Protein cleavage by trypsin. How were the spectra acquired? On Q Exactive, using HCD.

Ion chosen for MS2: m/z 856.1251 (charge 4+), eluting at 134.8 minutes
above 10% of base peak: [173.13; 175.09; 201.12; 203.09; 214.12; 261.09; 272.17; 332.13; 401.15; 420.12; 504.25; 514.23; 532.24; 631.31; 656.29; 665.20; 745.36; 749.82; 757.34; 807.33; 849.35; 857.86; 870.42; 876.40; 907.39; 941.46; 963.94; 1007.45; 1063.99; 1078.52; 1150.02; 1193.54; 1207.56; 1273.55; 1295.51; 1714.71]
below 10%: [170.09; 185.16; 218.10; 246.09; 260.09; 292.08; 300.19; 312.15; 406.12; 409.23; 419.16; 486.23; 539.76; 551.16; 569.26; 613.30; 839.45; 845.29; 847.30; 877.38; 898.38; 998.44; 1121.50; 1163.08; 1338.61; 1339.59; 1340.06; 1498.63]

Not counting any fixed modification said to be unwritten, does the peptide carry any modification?
Yes. The peptide carries the following: carbamidomethylation on C9, carbamidomethylation on C19 and carbamidomethylation on C27.

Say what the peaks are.
* 272.17 = y2
* 409.23 = y3
* 569.26 = y4
* 656.29 = y5
* 757.34 = y6
* 870.42 = y7
* 941.46 = y8
* 1078.52 = y9
* 539.76 = y9++
* 1207.56 = y10
* 1338.61 = y11
* 1498.63 = y12
* 749.82 = y12++
* 807.33 = y13++
* 1714.71 = y14
* 857.86 = y14++
* 907.39 = y15++
* 963.94 = y16++
* 1007.45 = y17++
* 1063.99 = y18++
* 1121.50 = y19++
* 1150.02 = y20++
* 1193.54 = y21++
* 1273.55 = y22++
* 203.09 = b2
* 332.13 = b3
* 419.16 = b4
* 532.24 = b5
* 631.31 = b6
* 745.36 = b7
* 876.40 = b8
* 1295.51 = b12
* 998.44 = y17-H2O++
* 401.15 = b4-H2O
* 514.23 = b5-H2O
* 613.30 = b6-H2O
* 175.09 = a2
* 504.25 = a5
* 173.13 = internal-SL-CO
* 201.12 = internal-SL
* 214.12 = internal-VN
* 218.10 = internal-NM-CO
* 246.09 = internal-NM
* 260.09 = internal-SGD
* 261.09 = internal-ME
* 292.08 = internal-MC(+57.02)
* 300.19 = internal-SLV
* 406.12 = internal-NMC(+57.02)
* 420.12 = internal-C(+57.02)SGD

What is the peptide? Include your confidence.
AMESLVNMC(+57.02)SGDLSLVTDC(+57.02)MEHALTSC(+57.02)HPR
Certainty: confident, 99%

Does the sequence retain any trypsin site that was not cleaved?
None were missed.

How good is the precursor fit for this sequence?
From the calculated m/z, 856.1248, an error of +0.4 ppm follows.

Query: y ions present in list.
y2, y3, y4, y5, y6, y7, y8, y9, y10, y11, y12, y13, y14, y15, y16, y17, y18, y19, y20, y21 and y22.

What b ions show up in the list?
b2, b3, b4, b5, b6, b7, b8 and b12.